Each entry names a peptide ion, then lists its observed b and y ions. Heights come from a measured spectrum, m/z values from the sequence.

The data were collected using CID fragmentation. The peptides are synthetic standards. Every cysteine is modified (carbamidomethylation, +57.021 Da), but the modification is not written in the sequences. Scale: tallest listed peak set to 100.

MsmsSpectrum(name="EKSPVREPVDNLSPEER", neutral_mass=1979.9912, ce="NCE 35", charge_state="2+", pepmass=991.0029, msms={
    304.162: (6, "y2"),
    345.177: (1, "b3"),
    433.204: (1, "y3"),
    442.230: (1, "b4"),
    462.251: (1, "b8^2+"),
    480.225: (1, "y8^2+"),
    511.785: (1, "b9^2+"),
    530.257: (4, "y4"),
    569.299: (1, "b10^2+"),
    578.286: (1, "y10^2+"),
    617.289: (4, "y5"),
    626.320: (1, "b11^2+"),
    642.807: (1, "y11^2+"),
    697.399: (4, "b6"),
    720.857: (1, "y12^2+"),
    726.378: (1, "b13^2+"),
    730.373: (3, "y6"),
    770.392: (1, "y13^2+"),
    818.918: (3, "y14^2+"),
    826.442: (12, "b7"),
    839.426: (1, "b15^2+"),
    844.416: (100, "y7"),
    862.434: (5, "y15^2+"),
    903.947: (1, "b16^2+"),
    923.495: (1, "b8"),
    926.482: (36, "y16^2+"),
    959.443: (4, "y8"),
    1022.563: (2, "b9"),
    1058.511: (1, "y9"),
    1137.590: (68, "b10"),
    1155.564: (15, "y10"),
    1251.633: (1, "b11"),
    1284.607: (4, "y11"),
    1364.717: (2, "b12"),
    1440.708: (1, "y12"),
    1451.749: (2, "b13"),
    1539.776: (1, "y13"),
    1548.802: (1, "b14"),
    1636.829: (1, "y14"),
    1677.844: (7, "b15"),
    1806.887: (6, "b16")
})

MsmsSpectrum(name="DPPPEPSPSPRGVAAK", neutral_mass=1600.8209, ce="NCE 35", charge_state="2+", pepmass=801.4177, msms={
    289.187: (1, "y3"),
    310.140: (1, "b3"),
    388.255: (1, "y4"),
    393.235: (1, "y8^2+"),
    441.761: (1, "y9^2+"),
    445.277: (1, "y5"),
    485.277: (1, "y10^2+"),
    533.804: (1, "y11^2+"),
    536.235: (1, "b5"),
    579.283: (1, "b11^2+"),
    598.325: (1, "y12^2+"),
    601.378: (1, "y6"),
    646.852: (1, "y13^2+"),
    657.328: (1, "b13^2+"),
    695.378: (5, "y14^2+"),
    698.431: (1, "y7"),
    720.320: (1, "b7"),
    728.365: (1, "b15^2+"),
    743.904: (100, "y15^2+"),
    785.463: (1, "y8"),
    817.373: (1, "b8"),
    882.516: (1, "y9"),
    904.405: (1, "b9"),
    969.548: (1, "y10"),
    1001.457: (1, "b10"),
    1066.600: (1, "y11"),
    1157.559: (1, "b11"),
    1195.643: (1, "y12"),
    1214.580: (1, "b12"),
    1292.696: (1, "y13"),
    1313.648: (1, "b13"),
    1384.686: (1, "b14"),
    1389.749: (1, "y14"),
    1455.723: (1, "b15")
})

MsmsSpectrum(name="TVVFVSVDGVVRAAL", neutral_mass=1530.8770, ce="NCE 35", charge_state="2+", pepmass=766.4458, msms={
    274.176: (1, "y3"),
    300.192: (4, "b3"),
    343.221: (1, "y7^2+"),
    430.277: (6, "y4"),
    447.260: (3, "b4"),
    450.269: (1, "y9^2+"),
    529.346: (4, "y5"),
    543.319: (4, "y11^2+"),
    546.329: (2, "b5"),
    616.854: (2, "y12^2+"),
    628.414: (4, "y6"),
    629.861: (20, "b12^2+"),
    633.361: (4, "b6"),
    665.380: (17, "b13^2+"),
    666.388: (9, "y13^2+"),
    685.436: (3, "y7"),
    700.898: (100, "b14^2+"),
    732.429: (2, "b7"),
    800.462: (4, "y8"),
    847.456: (2, "b8"),
    899.531: (2, "y9"),
    904.477: (1, "b9"),
    986.563: (4, "y10"),
    1003.546: (3, "b10"),
    1085.631: (2, "y11"),
    1102.614: (15, "b11"),
    1232.700: (1, "y12"),
    1258.715: (5, "b12"),
    1329.753: (1, "b13"),
    1331.768: (1, "y13"),
    1400.790: (1, "b14")
})

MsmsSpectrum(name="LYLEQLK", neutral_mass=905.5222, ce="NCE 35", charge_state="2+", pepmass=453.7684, msms={
    147.113: (1, "y1"),
    260.197: (1, "y2"),
    277.155: (48, "b2"),
    315.695: (1, "y5^2+"),
    388.255: (3, "y3"),
    390.239: (6, "b3"),
    397.226: (2, "y6^2+"),
    517.298: (21, "y4"),
    519.281: (2, "b4"),
    630.382: (100, "y5"),
    647.340: (1, "b5"),
    760.424: (3, "b6"),
    793.445: (13, "y6")
})